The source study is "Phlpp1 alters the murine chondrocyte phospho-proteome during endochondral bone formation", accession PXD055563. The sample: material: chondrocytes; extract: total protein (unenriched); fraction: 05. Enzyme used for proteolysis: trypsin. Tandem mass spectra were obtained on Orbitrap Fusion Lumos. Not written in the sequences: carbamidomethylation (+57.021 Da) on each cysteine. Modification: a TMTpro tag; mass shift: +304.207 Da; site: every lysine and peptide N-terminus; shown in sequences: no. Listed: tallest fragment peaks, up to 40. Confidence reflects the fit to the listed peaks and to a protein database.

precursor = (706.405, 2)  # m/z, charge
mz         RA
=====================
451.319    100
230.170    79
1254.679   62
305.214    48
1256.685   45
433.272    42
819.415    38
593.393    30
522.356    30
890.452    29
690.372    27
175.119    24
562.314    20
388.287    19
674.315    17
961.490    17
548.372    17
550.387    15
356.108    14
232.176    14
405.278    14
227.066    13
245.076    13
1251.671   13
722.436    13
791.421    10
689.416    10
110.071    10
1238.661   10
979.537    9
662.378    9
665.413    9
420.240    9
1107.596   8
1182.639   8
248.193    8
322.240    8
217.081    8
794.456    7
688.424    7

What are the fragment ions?
y1 = 451.319; y2 = 522.356; y3 = 593.393; y4 = 722.436; y6 = 979.537; b1 = 433.272; b2 = 562.314; b3 = 690.372; b4 = 819.415; b5 = 890.452; b6 = 961.490; a1 = 405.278; a3 = 662.378; a4 = 791.421; whole tag = 305.214

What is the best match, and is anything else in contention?
QEQEAAK
ID confidence: almost certain, 99%